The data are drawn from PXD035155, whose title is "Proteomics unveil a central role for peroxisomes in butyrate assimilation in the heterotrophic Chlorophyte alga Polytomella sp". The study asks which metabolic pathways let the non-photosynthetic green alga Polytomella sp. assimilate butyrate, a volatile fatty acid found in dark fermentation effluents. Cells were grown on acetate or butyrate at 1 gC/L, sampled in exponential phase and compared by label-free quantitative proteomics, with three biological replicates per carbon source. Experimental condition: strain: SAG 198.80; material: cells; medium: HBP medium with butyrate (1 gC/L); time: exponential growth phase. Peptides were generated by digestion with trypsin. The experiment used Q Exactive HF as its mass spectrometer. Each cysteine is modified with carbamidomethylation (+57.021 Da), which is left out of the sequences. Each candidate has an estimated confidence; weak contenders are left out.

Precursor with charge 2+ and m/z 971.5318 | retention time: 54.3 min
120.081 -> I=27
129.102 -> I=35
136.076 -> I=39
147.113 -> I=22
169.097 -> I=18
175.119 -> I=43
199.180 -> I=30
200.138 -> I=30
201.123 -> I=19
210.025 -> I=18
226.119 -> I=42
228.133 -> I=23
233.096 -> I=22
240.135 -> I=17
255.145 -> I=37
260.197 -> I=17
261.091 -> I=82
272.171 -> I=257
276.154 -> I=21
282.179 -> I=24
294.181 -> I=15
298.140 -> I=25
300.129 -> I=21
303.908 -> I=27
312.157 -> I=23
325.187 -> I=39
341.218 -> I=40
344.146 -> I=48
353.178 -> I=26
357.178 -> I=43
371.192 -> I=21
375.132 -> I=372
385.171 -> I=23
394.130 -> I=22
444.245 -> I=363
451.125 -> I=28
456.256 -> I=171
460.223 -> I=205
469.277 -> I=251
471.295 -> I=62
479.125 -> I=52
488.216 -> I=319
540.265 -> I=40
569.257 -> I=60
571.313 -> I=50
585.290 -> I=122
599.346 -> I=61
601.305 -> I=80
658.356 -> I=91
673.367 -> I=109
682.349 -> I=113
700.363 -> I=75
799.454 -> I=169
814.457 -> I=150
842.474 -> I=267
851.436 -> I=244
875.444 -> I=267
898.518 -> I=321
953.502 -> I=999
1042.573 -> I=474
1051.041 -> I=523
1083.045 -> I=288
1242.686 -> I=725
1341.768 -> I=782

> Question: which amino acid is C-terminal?
K (lysine).

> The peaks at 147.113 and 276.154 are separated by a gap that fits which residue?
The gap equals 129.041 and corresponds to glutamate (E), which has a residue mass of 129.043.

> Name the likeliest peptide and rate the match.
{"MENLIVSLIDEKLPAEK": 0.99}

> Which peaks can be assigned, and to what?
y1-H2O 129.10; y1 147.11; a2 233.10; b2 261.09; y2 276.15; int. LPA 282.18; int. PAE 298.14; int. NLI 341.22; int. ENL 357.18; b3 375.13; y4 444.25; a4 460.22; b4 488.22; b5 601.31; b6-H2O 682.35; b6 700.36; y7 814.46; y9 1042.57; y11 1242.69; y12 1341.77

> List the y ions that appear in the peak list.
y1, y2, y4, y7, y9, y11 and y12.